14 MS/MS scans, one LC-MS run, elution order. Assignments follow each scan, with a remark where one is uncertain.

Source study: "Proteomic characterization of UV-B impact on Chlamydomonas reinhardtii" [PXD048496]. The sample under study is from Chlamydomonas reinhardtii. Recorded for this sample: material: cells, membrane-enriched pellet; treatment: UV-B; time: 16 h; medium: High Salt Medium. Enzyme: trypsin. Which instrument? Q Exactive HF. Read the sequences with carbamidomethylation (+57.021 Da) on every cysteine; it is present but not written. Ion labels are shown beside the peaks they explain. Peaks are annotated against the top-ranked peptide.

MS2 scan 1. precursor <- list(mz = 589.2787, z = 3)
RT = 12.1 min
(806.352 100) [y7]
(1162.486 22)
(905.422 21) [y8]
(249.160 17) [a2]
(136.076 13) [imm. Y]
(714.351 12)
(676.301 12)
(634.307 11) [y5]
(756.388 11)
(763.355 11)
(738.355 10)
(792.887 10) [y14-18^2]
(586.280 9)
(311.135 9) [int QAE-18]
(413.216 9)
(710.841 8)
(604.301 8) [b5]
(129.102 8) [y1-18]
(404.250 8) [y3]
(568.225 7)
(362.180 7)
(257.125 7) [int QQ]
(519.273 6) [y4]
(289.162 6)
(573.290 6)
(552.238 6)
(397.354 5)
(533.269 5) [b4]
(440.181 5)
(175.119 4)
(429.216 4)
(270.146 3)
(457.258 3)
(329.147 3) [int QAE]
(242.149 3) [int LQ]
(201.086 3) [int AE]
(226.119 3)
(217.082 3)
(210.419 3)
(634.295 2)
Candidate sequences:
#1 YLQQAEQVGDDDKEK - 0.99
Order taken from the database: Y1-Q4, E6-Q7, G9-D10, K13-K15

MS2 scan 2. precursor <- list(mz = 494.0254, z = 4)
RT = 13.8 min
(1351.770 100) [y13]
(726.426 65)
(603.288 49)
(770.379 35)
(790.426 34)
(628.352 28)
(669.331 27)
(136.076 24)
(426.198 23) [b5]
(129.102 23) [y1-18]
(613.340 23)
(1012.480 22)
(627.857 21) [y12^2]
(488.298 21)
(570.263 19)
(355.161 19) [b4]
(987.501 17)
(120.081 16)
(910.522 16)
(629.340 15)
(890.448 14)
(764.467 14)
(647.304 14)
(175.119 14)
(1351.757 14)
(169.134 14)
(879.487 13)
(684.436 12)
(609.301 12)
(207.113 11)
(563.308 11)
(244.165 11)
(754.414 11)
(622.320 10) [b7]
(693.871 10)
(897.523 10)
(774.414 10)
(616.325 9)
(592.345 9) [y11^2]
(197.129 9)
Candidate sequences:
#1 APADAPVPALTRPKPASADK - 0.90
Order taken from the database: A1-D4, P6-V7, L10-K20
Looks chimeric with: YAFSGGGATVEEHR, 3+, precursor 494.23. Ions: y1 175.119, y4 570.263, y5 669.331, y6 770.379, y10 1012.480

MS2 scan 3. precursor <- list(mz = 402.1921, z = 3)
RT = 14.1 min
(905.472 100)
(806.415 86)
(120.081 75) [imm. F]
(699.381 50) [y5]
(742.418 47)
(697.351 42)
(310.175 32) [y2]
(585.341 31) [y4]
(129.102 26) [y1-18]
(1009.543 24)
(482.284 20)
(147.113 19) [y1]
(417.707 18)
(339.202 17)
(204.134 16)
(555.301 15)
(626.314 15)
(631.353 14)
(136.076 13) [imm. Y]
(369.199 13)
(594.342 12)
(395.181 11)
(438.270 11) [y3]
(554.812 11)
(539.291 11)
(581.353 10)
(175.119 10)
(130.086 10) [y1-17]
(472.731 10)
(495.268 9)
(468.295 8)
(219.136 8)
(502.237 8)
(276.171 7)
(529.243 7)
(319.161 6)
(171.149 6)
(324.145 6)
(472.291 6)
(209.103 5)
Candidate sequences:
#1 FNDENFKYK - 0.99
Order taken from the database: F1-E4

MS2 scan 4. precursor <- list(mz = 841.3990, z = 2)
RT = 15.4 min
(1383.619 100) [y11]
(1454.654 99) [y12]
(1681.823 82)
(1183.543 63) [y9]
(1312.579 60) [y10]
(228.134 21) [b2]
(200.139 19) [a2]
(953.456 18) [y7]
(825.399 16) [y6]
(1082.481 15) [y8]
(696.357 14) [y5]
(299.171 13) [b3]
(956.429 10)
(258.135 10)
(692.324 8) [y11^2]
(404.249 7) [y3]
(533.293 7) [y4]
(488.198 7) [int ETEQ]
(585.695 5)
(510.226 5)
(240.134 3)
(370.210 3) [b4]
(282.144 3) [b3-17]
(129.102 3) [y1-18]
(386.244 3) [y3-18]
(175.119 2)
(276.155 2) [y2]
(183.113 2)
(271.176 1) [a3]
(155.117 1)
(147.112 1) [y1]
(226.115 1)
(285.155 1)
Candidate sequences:
#1 NLAAETEQEYEKEK - 0.99
Order taken from the database: N1-L2

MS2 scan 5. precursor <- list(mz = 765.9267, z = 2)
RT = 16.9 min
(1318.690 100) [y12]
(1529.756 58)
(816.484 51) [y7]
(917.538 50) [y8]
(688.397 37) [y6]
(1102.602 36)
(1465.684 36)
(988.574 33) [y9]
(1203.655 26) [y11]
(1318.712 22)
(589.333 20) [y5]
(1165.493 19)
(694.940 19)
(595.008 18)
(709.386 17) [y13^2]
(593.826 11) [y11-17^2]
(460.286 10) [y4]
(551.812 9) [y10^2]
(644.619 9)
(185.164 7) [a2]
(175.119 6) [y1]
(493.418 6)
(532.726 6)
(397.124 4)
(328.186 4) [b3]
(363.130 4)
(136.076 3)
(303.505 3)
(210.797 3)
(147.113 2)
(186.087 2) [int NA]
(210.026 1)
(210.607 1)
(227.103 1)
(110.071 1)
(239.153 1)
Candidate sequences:
#1 LVDTNATKVESVVR - 0.99
Order taken from the database: S11-V13

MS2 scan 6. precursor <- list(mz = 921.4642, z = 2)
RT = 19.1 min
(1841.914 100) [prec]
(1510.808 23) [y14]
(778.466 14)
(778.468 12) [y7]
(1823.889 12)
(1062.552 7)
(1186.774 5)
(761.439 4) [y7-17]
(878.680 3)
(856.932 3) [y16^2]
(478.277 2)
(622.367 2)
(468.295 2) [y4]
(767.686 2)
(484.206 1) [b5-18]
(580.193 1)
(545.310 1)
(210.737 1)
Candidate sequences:
#1 ESDGLYVNADGPRPVPR - 0.90
Order taken from the database: S2-D3, G4-D10, G11-R13, P14-R17

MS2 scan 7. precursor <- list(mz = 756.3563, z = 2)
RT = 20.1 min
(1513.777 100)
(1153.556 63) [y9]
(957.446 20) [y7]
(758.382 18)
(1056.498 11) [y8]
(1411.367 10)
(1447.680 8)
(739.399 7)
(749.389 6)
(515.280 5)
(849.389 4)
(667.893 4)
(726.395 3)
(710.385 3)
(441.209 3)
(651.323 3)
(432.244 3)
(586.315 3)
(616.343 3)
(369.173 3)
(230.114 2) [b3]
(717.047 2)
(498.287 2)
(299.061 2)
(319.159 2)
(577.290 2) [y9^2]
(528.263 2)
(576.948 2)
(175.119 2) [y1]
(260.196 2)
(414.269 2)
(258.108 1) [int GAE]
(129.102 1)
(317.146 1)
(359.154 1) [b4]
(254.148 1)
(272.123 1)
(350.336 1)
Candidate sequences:
#1 TGAEPVYQENFTR - 0.90
Order taken from the database: T1-A3, Y7-T12

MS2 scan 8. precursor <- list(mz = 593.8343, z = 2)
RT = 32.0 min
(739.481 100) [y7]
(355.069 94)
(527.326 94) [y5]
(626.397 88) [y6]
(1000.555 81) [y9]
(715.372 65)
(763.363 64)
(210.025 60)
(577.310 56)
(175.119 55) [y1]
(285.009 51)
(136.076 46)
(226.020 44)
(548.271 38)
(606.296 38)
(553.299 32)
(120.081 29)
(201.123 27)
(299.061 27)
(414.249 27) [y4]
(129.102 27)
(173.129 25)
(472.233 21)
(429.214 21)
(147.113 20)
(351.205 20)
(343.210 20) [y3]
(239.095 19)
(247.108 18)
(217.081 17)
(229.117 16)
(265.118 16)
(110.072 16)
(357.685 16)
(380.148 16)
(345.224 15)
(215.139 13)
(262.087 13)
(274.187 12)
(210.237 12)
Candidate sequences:
#1 SVTCLVLAPAR - 0.99
Order taken from the database: S1-V2, T3-C4, P9-A10

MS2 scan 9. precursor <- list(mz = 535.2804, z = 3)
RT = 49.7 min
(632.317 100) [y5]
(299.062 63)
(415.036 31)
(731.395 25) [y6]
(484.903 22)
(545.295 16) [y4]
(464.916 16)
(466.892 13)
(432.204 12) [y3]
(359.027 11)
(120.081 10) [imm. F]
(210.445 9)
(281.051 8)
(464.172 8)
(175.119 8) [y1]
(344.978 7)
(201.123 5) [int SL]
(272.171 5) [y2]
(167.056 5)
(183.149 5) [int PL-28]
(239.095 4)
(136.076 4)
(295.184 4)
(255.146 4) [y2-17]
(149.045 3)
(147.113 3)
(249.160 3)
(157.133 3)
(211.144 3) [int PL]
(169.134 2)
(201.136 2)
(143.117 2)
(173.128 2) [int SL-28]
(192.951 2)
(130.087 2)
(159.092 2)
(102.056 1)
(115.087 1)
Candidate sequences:
#1 TPLGTFQQVSLCPR - 0.90
Order taken from the database: T1-Q8

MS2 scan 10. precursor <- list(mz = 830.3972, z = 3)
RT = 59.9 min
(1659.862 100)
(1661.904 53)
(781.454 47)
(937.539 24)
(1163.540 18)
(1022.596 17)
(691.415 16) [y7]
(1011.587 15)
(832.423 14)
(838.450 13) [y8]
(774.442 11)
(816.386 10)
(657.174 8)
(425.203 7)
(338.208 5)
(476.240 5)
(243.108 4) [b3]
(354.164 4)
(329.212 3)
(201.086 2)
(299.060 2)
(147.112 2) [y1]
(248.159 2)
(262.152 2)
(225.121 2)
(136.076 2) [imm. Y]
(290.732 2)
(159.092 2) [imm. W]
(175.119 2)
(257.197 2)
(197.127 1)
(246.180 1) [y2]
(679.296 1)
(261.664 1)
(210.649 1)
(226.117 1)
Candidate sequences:
#1 GGQASGSKDEWNSYAIM[+15.9949]GGFALVK - 0.60

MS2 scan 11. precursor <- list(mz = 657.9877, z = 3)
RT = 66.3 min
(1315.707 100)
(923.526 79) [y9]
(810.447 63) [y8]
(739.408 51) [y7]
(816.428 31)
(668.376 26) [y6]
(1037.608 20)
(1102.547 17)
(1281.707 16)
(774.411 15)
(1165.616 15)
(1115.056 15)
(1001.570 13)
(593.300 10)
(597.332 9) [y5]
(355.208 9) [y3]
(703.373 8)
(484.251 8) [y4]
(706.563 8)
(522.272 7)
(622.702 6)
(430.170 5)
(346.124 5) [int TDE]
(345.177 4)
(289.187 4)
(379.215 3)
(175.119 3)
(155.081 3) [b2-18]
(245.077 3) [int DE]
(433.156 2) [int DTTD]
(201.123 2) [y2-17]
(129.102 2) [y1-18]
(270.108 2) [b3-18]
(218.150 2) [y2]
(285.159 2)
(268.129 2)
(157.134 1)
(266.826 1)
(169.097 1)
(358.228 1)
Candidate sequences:
#1 ATDSDTTDEILAAAIEHAK - 0.90
Order taken from the database: A1-I10, A18-K19

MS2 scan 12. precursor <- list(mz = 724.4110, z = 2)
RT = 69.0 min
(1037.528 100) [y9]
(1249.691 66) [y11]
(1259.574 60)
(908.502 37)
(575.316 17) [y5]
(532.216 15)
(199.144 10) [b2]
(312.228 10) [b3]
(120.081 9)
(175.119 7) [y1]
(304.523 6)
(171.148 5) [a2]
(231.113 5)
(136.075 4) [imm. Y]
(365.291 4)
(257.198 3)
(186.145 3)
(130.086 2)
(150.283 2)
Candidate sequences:
#1 VVLVEGIYALSER - 0.99
Order taken from the database: E5-Y8, A9-E12

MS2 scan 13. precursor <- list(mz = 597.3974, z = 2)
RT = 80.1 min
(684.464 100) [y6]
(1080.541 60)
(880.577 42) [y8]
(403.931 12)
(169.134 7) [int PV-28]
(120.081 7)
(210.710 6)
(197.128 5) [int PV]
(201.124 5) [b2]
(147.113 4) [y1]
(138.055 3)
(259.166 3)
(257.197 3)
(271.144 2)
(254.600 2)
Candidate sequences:
#1 VTLPVPITLIK - 0.90
Order taken from the database: V1-T2, P4-V5, P6-I10

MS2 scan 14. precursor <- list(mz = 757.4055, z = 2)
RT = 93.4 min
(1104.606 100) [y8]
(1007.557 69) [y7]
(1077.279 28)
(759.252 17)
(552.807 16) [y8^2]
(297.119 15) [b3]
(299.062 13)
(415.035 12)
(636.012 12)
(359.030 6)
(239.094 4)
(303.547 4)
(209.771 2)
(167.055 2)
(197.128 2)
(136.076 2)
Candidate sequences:
#1 [-17.0265]-QGQIPPLHWLWR - 0.90
Order taken from the database: Q1-Q3, P6-R12